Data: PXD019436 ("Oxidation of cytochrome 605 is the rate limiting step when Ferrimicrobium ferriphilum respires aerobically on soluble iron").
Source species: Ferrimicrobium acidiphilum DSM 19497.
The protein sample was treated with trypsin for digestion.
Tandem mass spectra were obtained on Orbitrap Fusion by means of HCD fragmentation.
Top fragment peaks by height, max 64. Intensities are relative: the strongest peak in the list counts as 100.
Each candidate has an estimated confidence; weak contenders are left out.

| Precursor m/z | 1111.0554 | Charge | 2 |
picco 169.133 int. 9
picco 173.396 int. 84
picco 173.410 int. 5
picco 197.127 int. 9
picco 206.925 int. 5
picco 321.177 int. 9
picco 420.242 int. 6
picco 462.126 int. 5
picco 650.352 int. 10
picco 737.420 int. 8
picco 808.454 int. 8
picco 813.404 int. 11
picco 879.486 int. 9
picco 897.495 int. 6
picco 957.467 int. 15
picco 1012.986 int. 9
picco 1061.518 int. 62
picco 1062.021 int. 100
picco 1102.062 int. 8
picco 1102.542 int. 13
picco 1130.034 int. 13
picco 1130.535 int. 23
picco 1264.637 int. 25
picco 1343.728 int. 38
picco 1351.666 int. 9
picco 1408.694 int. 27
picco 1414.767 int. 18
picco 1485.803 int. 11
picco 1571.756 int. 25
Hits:
* VPPENLYGSPSEIW(diox)SLVSSK	35%
* another sequence or form	65%
Measured neutral mass: 2220.096 Da
Peaks accounted for:
m/z 169.133: a2
m/z 197.127: b2
m/z 321.177: y3
m/z 420.242: y4
m/z 650.352: b6
m/z 813.404: b7
m/z 957.467: b9
m/z 1012.986: y18++
m/z 1061.518: y19++
m/z 1062.021: y19++ isotope
m/z 1102.062: precursor-H2O++
m/z 1102.542: precursor-NH3++
m/z 1264.637: y11
m/z 1351.666: y12
m/z 1408.694: y13
m/z 1571.756: y14